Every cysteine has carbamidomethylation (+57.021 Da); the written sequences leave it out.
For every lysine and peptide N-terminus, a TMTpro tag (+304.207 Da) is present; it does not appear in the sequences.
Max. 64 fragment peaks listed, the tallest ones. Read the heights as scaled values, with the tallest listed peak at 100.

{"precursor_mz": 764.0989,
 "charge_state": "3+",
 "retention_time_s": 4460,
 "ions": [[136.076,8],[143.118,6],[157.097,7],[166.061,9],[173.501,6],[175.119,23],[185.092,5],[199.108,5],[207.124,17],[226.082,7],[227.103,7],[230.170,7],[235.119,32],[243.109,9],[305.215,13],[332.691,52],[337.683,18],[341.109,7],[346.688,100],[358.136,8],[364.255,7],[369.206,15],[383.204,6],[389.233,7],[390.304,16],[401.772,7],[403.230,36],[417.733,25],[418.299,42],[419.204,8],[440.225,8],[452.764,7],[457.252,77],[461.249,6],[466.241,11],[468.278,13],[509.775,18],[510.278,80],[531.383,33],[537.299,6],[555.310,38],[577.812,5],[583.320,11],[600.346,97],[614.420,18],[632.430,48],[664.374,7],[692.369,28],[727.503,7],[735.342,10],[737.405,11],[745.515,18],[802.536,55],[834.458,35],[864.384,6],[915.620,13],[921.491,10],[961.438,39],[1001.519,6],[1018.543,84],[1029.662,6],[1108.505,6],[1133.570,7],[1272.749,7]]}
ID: ILTLGLNQDPSPHPNTLR
Est. probability: 99%
Formula: C95[13C]7H169N27[15N]2O30
Theoretical neutral mass: 2289.2766 Da
Bonds covered: 14 of 17
Organism: Rattus norvegicus
Measured neutral mass: 2289.275 Da
Residues the ladder does not order: P14-L17
Peak identities: 157.097 -> internal-PS-CO | 175.119 -> y1 | 185.092 -> internal-PS | 207.124 -> internal-PH-CO | 235.119 -> internal-PH | 243.109 -> internal-NQ | 305.215 -> whole tag | 358.136 -> internal-NQD | 369.206 -> y6²⁺ | 390.304 -> a1 | 417.733 -> y7²⁺ | 418.299 -> b1 | 419.204 -> internal-PSPH | 461.249 -> y8²⁺ | 509.775 -> y9²⁺ | 531.383 -> b2 | 583.320 -> y5-NH3 | 600.346 -> y5 | 614.420 -> b3-H2O | 632.430 -> b3 | 727.503 -> b4-H2O | 737.405 -> y6 | 745.515 -> b4 | 802.536 -> b5 | 834.458 -> y7 | 915.620 -> b6 | 921.491 -> y8 | 1001.519 -> y9-NH3 | 1018.543 -> y9 | 1029.662 -> b7 | 1133.570 -> y10 | 1272.749 -> b9

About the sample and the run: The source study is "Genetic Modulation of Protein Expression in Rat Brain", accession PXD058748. Sample organism: Rattus norvegicus. Sample details: material: whole brain. Protease used: trypsin. Which instrument and fragmentation? Orbitrap Fusion and HCD.